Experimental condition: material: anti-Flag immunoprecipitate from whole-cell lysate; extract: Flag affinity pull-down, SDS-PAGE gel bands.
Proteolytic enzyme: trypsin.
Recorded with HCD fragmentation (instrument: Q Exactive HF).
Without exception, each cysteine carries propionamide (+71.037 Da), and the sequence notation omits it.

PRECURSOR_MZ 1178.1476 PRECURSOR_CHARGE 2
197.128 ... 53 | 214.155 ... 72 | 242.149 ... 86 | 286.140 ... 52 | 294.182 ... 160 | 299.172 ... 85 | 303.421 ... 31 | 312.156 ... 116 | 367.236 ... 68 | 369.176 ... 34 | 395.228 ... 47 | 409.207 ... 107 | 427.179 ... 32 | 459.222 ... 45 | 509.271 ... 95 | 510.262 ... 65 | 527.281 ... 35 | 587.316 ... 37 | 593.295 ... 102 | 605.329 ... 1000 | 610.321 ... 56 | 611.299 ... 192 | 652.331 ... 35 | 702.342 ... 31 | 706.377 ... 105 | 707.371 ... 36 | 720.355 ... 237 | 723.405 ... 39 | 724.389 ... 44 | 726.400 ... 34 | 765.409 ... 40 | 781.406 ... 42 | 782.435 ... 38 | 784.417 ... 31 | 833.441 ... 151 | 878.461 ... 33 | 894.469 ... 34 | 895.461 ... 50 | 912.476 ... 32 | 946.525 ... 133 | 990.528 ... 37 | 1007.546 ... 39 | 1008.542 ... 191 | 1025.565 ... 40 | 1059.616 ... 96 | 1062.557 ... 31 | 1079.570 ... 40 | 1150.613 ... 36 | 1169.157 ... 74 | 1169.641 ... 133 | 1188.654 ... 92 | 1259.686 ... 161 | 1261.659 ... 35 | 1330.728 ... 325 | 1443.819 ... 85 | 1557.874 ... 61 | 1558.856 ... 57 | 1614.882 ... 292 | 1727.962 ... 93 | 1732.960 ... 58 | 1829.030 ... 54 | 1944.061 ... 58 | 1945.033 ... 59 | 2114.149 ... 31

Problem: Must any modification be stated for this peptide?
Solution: Negative.

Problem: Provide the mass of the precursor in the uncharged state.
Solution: 2354.281 Da, calculated as (m/z − 1.00728) × 2.

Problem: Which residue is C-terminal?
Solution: K, lysine.

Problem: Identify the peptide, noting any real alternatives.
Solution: QLGLDTLGNIAAELLLDPVDFK (confident, 99%)

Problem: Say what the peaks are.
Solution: 605.33 y(5), 1330.73 y(12), 1614.88 y(15), 720.36 y(6), 611.30 b(6)-NH3, 1008.54 b(10)-NH3, 1259.69 y(11), 294.18 y(2), 833.44 y(7), 946.53 y(8), 1169.64 precursor-NH3²⁺, 312.16 int. DPV, 409.21 y(3), 1059.62 y(9), 509.27 b(5)-H2O, 1727.96 y(16), 1188.65 y(10), 242.15 b(2), 299.17 b(3), 1443.82 y(13), 1169.16 precursor-H2O²⁺, 214.16 a(2), 510.26 b(5)-NH3, 1557.87 y(14), 1732.96 b(17)-H2O, 1944.06 y(18), 610.32 b(6)-H2O, 1829.03 y(17), 197.13 int. PV, 286.14 int. GLD, 895.46 b(9)-NH3, 395.23 b(4)-NH3, 459.22 int. PVDF, 724.39 b(7)-NH3, 781.41 b(8)-NH3, 1079.57 b(11)-NH3, 1025.57 b(10), 1007.55 b(10)-H2O, 723.41 b(7)-H2O, 587.32 y(5)-H2O, 1150.61 b(12)-NH3, 527.28 b(5), 894.47 b(9)-H2O, 912.48 b(9), 2114.15 y(20), 702.34 y(6)-H2O

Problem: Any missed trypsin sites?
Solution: It has none.